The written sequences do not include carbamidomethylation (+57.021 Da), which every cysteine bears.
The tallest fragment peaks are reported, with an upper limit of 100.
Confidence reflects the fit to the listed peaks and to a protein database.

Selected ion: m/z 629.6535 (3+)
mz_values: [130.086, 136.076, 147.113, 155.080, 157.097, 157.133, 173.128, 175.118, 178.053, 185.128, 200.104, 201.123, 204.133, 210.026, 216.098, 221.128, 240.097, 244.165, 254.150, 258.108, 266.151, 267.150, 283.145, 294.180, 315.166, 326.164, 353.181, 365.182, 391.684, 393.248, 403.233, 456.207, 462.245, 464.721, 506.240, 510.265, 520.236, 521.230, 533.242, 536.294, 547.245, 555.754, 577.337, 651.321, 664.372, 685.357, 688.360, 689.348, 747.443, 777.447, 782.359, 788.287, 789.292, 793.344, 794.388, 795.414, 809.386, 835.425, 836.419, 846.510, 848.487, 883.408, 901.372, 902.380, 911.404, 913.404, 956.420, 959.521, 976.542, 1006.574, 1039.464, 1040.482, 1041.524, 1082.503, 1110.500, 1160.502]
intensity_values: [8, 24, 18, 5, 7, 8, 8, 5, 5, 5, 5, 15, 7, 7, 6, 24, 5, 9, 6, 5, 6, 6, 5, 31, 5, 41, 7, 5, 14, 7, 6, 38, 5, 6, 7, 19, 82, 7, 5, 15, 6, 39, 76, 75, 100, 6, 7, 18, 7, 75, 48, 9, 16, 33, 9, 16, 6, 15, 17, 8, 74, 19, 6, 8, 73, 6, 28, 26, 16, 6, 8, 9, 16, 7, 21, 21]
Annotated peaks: 147.113: y1 +K, 294.180: y2 +F, 393.248: y3 +V, 577.337: y5 +PS, 664.372: y6 +S, 777.447: y7 +L, 848.487: y8 +A, 976.542: y9 +Q, 536.294: b4, 651.321: b5 +D, 326.164: b5++, 782.359: b6 +M, 391.684: b6++, 911.404: b7 +E, 456.207: b7++, 1039.464: b8 +Q, 520.236: b8++, 1110.500: b9 +A, 555.754: b9++, 130.086: y1-NH3, 959.521: y9-NH3, 547.245: b9-NH3++, 883.408: a7, 1082.503: a9, 157.133: int. AL-CO, 173.128: int. LS-CO, 185.128: int. AL, 200.104: int. QA, 201.123: int. LS, 240.097: int. EQ-H2O, 258.108: int. EQ
Rank 1: HRLEDMEQALSPSVFK - near certain, 99%
Calculated mass: 1885.9356 Da
Share of listed intensity explained: 68%
Cleavages seen: 11 of 15
Order not shown by the fragments: H1-E4, P12-S13

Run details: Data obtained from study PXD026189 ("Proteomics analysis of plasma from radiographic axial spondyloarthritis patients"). Sampled organism(s): Homo sapiens. Sample conditions: material: depleted plasma; treatment: adalimumab; clinical group: axial spondyloarthritis, non-responder. Enzyme: trypsin. Acquisition was done on Q Exactive HF.